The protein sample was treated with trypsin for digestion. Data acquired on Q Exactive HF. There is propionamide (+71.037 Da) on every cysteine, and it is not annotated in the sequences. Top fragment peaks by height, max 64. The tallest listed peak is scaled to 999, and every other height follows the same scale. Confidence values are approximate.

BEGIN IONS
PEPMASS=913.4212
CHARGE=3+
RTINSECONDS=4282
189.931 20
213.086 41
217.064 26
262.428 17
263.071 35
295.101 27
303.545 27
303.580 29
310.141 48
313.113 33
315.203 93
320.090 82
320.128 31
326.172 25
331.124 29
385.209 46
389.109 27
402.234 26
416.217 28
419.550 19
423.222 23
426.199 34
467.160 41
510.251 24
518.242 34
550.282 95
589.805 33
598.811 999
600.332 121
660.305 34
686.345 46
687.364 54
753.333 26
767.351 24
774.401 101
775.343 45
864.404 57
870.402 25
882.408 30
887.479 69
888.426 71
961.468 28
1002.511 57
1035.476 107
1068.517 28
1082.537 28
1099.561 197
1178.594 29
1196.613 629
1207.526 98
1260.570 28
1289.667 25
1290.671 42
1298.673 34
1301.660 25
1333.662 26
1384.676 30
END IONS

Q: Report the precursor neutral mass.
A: Mass (neutral) 2737.242 Da, computed as (m/z − 1.00728) × 3.

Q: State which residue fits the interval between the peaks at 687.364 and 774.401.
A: The spacing comes out at 87.037. That corresponds to serine (S), residue mass 87.032.

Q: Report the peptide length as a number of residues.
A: Its length is 26 residues.

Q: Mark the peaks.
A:
m/z 315.203: y3 +PAK
m/z 402.234: y4 +S
m/z 600.332: y6 +PT
m/z 687.364: y7 +S
m/z 774.401: y8 +S
m/z 887.479: y9 +L
m/z 1002.511: y10 +D
m/z 1099.561: y11 +P
m/z 550.282: y11 2+
m/z 1196.613: y12 +P
m/z 598.811: y12 2+
m/z 1384.676: y14 +ST
m/z 385.209: b4
m/z 660.305: b6 +QM[Oxidation]
m/z 775.343: b7 +D
m/z 888.426: b8 +L
m/z 1035.476: b9 +F
m/z 1207.526: b11 +GD
m/z 1082.537: y11-NH3
m/z 1178.594: y12-H2O
m/z 589.805: y12-H2O 2+
m/z 870.402: b8-H2O
m/z 213.086: int. PD
m/z 263.071: int. M[Oxidation]D
m/z 310.141: int. PPD
m/z 320.090: int. GDM[Oxidation]
m/z 326.172: int. PDL
m/z 423.222: int. PPDL
m/z 467.160: int. FGDM[Oxidation]
m/z 510.251: int. PPDLS

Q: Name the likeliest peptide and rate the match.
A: LGVDQM[Oxidation]DLFGDM[Oxidation]STPPDLSSPTSPAK
Certainty: 99%
Not ruled out: n/a

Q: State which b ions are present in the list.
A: b4, b6, b7, b8, b9 and b11.

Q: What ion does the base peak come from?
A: The annotation at m/z 598.811 is y12 2+, which stands for the last 12 residues (PPDLSSPTSPAK), charge 2+.

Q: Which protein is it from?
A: DAB adaptor protein 2 (DAB2, A0A3Q1LKF9), residues 206 to 231.